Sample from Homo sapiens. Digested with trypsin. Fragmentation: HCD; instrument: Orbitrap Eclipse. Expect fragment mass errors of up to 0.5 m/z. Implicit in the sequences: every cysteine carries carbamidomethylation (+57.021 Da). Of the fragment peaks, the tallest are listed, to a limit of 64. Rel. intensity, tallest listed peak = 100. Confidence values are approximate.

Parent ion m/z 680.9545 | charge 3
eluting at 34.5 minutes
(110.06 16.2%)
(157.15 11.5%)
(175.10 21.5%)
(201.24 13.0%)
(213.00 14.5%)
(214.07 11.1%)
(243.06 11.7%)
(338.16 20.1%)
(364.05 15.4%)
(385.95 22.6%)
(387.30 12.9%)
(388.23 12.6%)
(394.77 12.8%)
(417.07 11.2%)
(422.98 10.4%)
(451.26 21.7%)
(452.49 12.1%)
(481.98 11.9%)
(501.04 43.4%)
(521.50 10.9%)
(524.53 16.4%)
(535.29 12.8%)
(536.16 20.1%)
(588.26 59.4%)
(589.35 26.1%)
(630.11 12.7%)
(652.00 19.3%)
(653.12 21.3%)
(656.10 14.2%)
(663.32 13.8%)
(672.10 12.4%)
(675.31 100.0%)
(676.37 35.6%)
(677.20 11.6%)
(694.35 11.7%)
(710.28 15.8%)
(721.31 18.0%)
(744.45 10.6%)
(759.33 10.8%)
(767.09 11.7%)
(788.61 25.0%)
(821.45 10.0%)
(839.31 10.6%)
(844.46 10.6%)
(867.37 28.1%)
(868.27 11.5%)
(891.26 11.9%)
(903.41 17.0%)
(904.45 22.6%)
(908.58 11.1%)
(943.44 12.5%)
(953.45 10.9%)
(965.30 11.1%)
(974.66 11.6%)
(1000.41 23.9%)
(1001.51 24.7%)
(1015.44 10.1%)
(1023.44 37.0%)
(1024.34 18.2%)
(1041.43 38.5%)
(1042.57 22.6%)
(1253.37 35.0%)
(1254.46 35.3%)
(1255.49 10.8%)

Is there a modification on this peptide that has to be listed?
The answer is yes: cyclisation to pyroglutamate on the N-terminus.

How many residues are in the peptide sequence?
Peptide length = 17 residues.

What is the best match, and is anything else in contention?
[Gln->pyro-Glu]-QNCSQHESSPDISHFER (prob. 99%)

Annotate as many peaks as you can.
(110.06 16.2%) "imm. H"
(157.15 11.5%) "y1-H2O"
(175.10 21.5%) "y1"
(201.24 13.0%) "?"
(213.00 14.5%) "?"
(214.07 11.1%) "?"
(243.06 11.7%) "?"
(338.16 20.1%) "y5(2+)"
(364.05 15.4%) "?"
(385.95 22.6%) "b3"
(387.30 12.9%) "?"
(388.23 12.6%) "?"
(394.77 12.8%) "y6(2+)"
(417.07 11.2%) "?"
(422.98 10.4%) "?"
(451.26 21.7%) "y3"
(452.49 12.1%) "?"
(481.98 11.9%) "?"
(501.04 43.4%) "y8(2+)"
(521.50 10.9%) "b9(2+)"
(524.53 16.4%) "?"
(535.29 12.8%) "?"
(536.16 20.1%) "?"
(588.26 59.4%) "y4"
(589.35 26.1%) "y4 M+1"
(630.11 12.7%) "?"
(652.00 19.3%) "?"
(653.12 21.3%) "?"
(656.10 14.2%) "?"
(663.32 13.8%) "?"
(672.10 12.4%) "?"
(675.31 100.0%) "y5"
(676.37 35.6%) "y5 M+1"
(677.20 11.6%) "?"
(694.35 11.7%) "?"
(710.28 15.8%) "a6"
(721.31 18.0%) "b6-NH3 or y12(2+)"
(744.45 10.6%) "?"
(759.33 10.8%) "?"
(767.09 11.7%) "?"
(788.61 25.0%) "y6"
(821.45 10.0%) "?"
(839.31 10.6%) "a7"
(844.46 10.6%) "?"
(867.37 28.1%) "b7"
(868.27 11.5%) "b7 M+1"
(891.26 11.9%) "?"
(903.41 17.0%) "y7"
(904.45 22.6%) "?"
(908.58 11.1%) "y15(2+)"
(943.44 12.5%) "?"
(953.45 10.9%) "?"
(965.30 11.1%) "y16(2+)"
(974.66 11.6%) "?"
(1000.41 23.9%) "y8"
(1001.51 24.7%) "?"
(1015.44 10.1%) "?"
(1023.44 37.0%) "b9-H2O"
(1024.34 18.2%) "b9-H2O M+1"
(1041.43 38.5%) "b9"
(1042.57 22.6%) "b9 M+1"
(1253.37 35.0%) "b11"
(1254.46 35.3%) "?"
(1255.49 10.8%) "?"

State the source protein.
Interleukin-6 receptor subunit beta (IL6ST, P40189), residues 817 to 833.

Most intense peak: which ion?
The annotation at m/z 675.31 is y5, which stands for the last 5 residues (SHFER), charge 1+.

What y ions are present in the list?
y1, y3, y4, y5, y6, y7, y8, y15 and y16.